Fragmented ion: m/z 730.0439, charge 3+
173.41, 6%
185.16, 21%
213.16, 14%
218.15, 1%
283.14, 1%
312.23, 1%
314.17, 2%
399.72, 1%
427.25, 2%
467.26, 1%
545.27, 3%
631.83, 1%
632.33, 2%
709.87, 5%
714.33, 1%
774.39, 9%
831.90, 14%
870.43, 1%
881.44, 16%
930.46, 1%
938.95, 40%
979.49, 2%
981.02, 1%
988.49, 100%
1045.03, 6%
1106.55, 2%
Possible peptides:
#1 VIVDVDEGVRPETTMESLAK (99%)
Molecular formula: C93H158N24O34S; Theoretical neutral mass: 2187.1093 Da; Precursor mass error: +0.3 ppm; Bond coverage: 10 of 19; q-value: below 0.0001; From protein: Probable acetyl-CoA acetyltransferase (FEAC_16510, A0A0D8FTW0); Protein's organism: Ferrimicrobium acidiphilum; Precursor neutral mass: 2187.110 Da; Specificity: one end was not made by the enzyme
Matched peaks: [(218.15, "y2"), (1106.55, "y10"), (631.83, "y11^2"), (709.87, "y13^2"), (774.39, "y14^2"), (831.90, "y15^2"), (881.44, "y16^2"), (938.95, "y17^2"), (988.49, "y18^2"), (1045.03, "y19^2"), (213.16, "b2"), (312.23, "b3"), (427.25, "b4"), (979.49, "y18-H2O^2"), (185.16, "a2"), (314.17, "internal VDV"), (632.33, "y11^2 M+1")]

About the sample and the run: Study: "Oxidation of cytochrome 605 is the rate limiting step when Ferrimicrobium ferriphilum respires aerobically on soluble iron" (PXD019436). The analysed material came from Ferrimicrobium acidiphilum DSM 19497. Conditions of this sample: strain: DSM 19497; material: cells. Digestion was done with trypsin. Instrument = Orbitrap Fusion; fragmentation = HCD.